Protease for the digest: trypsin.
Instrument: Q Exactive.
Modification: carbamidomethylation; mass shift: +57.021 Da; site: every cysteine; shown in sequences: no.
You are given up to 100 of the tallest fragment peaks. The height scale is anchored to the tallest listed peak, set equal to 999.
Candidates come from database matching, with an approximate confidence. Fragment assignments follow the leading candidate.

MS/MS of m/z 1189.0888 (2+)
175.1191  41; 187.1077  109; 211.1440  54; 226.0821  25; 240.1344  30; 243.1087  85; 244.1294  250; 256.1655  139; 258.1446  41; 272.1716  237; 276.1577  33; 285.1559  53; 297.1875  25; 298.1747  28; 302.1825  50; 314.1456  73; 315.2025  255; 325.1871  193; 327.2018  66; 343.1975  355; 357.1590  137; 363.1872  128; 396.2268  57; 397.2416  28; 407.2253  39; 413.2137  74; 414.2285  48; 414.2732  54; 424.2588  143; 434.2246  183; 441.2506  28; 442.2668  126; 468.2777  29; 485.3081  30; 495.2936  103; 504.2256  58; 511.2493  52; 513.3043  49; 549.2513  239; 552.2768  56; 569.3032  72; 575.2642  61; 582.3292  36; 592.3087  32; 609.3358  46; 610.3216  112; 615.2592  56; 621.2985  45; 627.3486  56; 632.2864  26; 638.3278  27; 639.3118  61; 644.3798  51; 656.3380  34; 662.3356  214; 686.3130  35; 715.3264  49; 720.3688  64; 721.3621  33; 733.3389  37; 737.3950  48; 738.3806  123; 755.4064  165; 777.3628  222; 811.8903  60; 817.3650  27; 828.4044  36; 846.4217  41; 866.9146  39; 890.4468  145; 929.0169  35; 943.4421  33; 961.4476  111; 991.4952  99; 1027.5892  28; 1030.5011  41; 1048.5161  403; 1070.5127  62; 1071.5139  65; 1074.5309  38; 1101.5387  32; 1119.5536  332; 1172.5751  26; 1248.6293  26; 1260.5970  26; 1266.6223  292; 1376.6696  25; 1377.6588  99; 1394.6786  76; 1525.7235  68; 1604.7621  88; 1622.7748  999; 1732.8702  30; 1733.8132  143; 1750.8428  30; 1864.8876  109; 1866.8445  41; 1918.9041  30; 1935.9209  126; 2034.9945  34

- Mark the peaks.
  {"187.1077": "b2", "243.1087": "internal-NQ", "244.1294": "b3", "256.1655": "internal-VGV", "258.1446": "y2-H2O", "276.1577": "y2", "285.1559": "internal-VAN", "314.1456": "internal-ANQ", "315.2025": "a4", "325.1871": "b4-H2O", "327.2018": "internal-GVVA", "343.1975": "b4", "357.1590": "internal-QPM", "363.1872": "y3", "413.2137": "internal-VANQ", "414.2732": "a5", "424.2588": "b5-H2O", "434.2246": "y4", "442.2668": "b5", "485.3081": "a6", "495.2936": "b6-H2O", "504.2256": "internal-PMQF", "513.3043": "b6", "549.2513": "y5", "575.2642": "internal-PMQFA", "609.3358": "b7-H2O", "610.3216": "b7-NH3", "627.3486": "b7", "632.2864": "internal-PMQFAG", "662.3356": "y6", "737.3950": "b8-H2O", "738.3806": "b8-NH3", "755.4064": "b8", "777.3628": "y7", "811.8903": "y15++", "866.9146": "y16-H2O++", "890.4468": "y8", "991.4952": "y9", "1030.5011": "y10-H2O", "1048.5161": "y10", "1101.5387": "y11-H2O", "1119.5536": "y11", "1266.6223": "y12", "1376.6696": "y13-H2O", "1377.6588": "y13-NH3", "1394.6786": "y13", "1525.7235": "y14", "1604.7621": "y15-H2O", "1622.7748": "y15", "1733.8132": "y16-NH3", "1750.8428": "y16", "1864.8876": "y17", "1935.9209": "y18", "2034.9945": "y19"}

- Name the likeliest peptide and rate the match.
  SVGVVANQPMQFAGTLDIDASEK (near certain, 99%)